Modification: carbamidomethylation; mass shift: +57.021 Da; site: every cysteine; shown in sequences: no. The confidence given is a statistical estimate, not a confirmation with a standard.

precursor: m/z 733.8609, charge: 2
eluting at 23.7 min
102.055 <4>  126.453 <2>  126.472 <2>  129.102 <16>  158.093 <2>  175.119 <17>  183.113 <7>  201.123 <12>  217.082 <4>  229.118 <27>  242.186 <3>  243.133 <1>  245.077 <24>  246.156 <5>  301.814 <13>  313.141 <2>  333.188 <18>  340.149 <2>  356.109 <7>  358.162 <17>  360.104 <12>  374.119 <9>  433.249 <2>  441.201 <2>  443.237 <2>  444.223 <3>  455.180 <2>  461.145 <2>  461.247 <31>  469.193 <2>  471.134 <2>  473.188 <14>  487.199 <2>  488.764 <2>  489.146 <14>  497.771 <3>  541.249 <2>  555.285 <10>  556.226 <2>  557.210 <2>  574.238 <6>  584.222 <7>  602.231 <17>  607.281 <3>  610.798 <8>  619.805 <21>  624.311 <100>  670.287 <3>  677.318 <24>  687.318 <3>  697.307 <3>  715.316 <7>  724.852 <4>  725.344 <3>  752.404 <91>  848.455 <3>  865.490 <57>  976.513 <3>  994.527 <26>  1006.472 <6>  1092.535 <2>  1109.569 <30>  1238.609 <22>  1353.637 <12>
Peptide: LDEDELKYQSAR (prob. 0.99)
Mods: none; Explained intensity: 92%; Bonds covered: 11 of 11; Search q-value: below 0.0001; Species: Sordaria macrospora
Identified fragments: y5 = 624.311; y6 = 752.404; y7 = 865.490; y4 = 461.247; y9 = 1109.569; b2 = 229.118; y8 = 994.527; internal DE = 245.077; y11 2+ = 677.318; y10 = 1238.609; y10 2+ = 619.805; y3 = 333.188; b5 = 602.231; y1 = 175.119; b3 = 358.162; b4 = 473.188; internal DEDE = 489.146; y11 = 1353.637; internal DED = 360.104; a2 = 201.123; y9 2+ = 555.285; internal EDE = 374.119; y10-H2O 2+ = 610.798; b6 = 715.316; b5-H2O = 584.222; internal EDE-H2O = 356.109; b8 = 1006.472; a5 = 574.238; y2 = 246.156; imm E = 102.055; internal DE-CO = 217.082; parent-H2O 2+ = 724.852; internal LK = 242.186; parent-NH3 2+ = 725.344; y8-H2O = 976.513; a6 = 687.318; y8 2+ = 497.771; y7-NH3 = 848.455; y4-NH3 = 444.223; y5-NH3 = 607.281; b6-H2O = 697.307; y9-NH3 = 1092.535; b4-H2O = 455.180; y1-NH3 = 158.093; y7 2+ = 433.249; y4-H2O = 443.237; b3-H2O = 340.149; y8-H2O 2+ = 488.764; internal EL = 243.133

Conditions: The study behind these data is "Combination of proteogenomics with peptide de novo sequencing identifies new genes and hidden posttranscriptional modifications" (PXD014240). Taxon: Sordaria macrospora. Proteogenomics study refining the genome annotation of the model fungus Sordaria macrospora by combining database searches, six-frame translation and de novo peptide sequencing. Wild-type mycelium was grown in different media (BMM, CM, SWG) and for different times (2 to 7 days) to cover developmental and physiological states, including detection of A-to-I RNA editing events. Experimental condition: strain: R19027 (wild type); genotype: wild type; genome: PRJNA391581; material: mycelium; time: 7 days; medium: BMM liquid medium; method: trypsin digestion, pH 8. Digested with trypsin.